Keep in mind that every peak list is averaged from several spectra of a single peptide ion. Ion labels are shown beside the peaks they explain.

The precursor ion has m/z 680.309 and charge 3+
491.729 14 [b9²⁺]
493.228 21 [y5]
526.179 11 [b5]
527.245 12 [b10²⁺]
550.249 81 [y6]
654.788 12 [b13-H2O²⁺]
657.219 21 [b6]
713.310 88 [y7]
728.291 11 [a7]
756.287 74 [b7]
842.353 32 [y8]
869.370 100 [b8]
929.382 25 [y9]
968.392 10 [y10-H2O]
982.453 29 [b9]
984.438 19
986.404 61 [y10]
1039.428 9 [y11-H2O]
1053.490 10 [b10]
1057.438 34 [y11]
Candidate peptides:
  SEGHDMVIIAGSEYGSGSSR 0.99
Mods: none | Bond coverage: 11 of 19

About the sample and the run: The sample comes from Zea mays. Fragmentation was done with CID.